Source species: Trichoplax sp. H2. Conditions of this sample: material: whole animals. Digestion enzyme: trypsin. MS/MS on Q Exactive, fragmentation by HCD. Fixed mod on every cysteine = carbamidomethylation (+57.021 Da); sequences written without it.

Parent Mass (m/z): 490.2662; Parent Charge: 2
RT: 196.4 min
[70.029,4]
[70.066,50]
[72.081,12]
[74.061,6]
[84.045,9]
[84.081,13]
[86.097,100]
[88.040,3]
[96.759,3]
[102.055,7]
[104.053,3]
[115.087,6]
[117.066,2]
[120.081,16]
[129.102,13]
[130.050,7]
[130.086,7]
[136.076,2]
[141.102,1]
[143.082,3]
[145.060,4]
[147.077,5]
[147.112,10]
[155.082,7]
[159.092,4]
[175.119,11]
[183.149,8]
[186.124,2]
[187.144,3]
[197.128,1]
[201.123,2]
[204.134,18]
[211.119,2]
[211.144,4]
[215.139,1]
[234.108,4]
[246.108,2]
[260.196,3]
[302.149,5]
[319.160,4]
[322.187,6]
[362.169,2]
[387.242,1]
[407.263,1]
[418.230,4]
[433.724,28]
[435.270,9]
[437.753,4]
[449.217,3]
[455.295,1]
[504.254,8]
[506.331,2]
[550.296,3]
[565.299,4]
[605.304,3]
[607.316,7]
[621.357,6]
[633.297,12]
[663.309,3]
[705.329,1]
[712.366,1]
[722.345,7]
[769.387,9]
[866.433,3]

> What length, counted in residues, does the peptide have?
It contains 9 residues.

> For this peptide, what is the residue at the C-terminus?
Lysine, K.

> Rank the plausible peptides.
LPGFFVDGK, probability 99%

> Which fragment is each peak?
147.112 y(1) +K, 204.134 y(2) +G, 319.160 y(3) +D, 418.230 y(4) +V, 565.299 y(5) +F, 712.366 y(6) +F, 769.387 y(7) +G, 866.433 y(8) +P, 433.724 y(8)²⁺, 211.144 b(2) +LP, 129.102 y(1)-H2O, 130.086 y(1)-NH3, 186.124 y(2)-H2O, 183.149 a(2), 155.082 internal PG, 302.149 internal PGF, 362.169 internal FVD, 449.217 internal PGFF, 663.309 internal PGFFVD, 70.066 immonium P, 72.081 immonium V, 84.081 immonium K-NH3, 86.097 immonium L/I, 88.040 immonium D, 120.081 immonium F

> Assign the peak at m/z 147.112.
The identity of the m/z 147.112 peak is y(1): the last residue (K), charge 1+.